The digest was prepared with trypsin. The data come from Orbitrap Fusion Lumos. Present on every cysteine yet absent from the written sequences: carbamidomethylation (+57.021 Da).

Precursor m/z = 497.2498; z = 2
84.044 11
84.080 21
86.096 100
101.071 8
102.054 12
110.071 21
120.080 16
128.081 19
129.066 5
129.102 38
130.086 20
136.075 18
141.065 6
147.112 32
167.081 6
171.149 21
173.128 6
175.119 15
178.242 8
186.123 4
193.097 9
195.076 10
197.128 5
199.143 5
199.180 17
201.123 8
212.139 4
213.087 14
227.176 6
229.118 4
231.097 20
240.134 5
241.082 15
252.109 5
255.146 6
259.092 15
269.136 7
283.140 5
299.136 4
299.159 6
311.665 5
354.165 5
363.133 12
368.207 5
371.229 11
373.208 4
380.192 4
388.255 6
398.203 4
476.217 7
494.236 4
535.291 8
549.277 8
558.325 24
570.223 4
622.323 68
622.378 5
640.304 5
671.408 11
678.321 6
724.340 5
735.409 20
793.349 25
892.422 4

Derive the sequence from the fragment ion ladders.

A precursor at m/z 497.2498 with charge 2+ means a neutral mass of 992.485 Da.

The y ladder begins at 19.018 (water plus a proton) and is read from the C-terminus:
y1 147.112: +128.094 = K
y3 388.255: +241.143 = possibly L/I + Q
y4 535.291: +147.036 = M(+15.99)
y5 622.323: +87.032 = S
y6 735.409: +113.086 = L/I
From the final y ion to the full peptide (MH+): 258.08 = possibly E + E

What the steps support is (258.08 Da)LSM[+15.9949](241.143 Da)K; they leave the rest open. L stands for leucine or isoleucine, which have the same mass.

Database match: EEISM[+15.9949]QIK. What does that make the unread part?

258.08: EE, 258.085 by calculation
241.143: QI, 241.143 by calculation
Whole peptide: calculated 992.485 Da, measured 992.485.

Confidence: confident, 99%
Peaks accounted for:
| m/z | ion |
|---|---|
| 86.096 | imm. L/I |
| 622.323 | y5 |
| 129.102 | y1-H2O |
| 147.112 | y1 |
| 558.325 | y5-CH4SO |
| 84.080 | imm. K-NH3 |
| 231.097 | a2 |
| 735.409 | y6 |
| 130.086 | y1-NH3 |
| 241.082 | b2-H2O |
| 259.092 | b2 |
| 102.054 | a1 |
| 363.133 | int. SM[+15.9949]Q |
| 371.229 | y3-NH3 |
| 84.044 | imm. E-H2O |
| 671.408 | y6-CH4SO |
| 201.123 | int. IS |
| 535.291 | y4 |
| 101.071 | imm. Q |
| 476.217 | int. ISM[+15.9949]Q |
| 173.128 | int. IS-CO |
| 388.255 | y3 |
| 368.207 | y6^2 |
| 354.165 | b3-H2O |
| 311.665 | y5^2 |
Apparently also in the isolation window: VVDEGGYPR (2+), giving y1 175.119, b2 199.143, y5 549.277, y6 678.321, y7 793.349, y8 892.422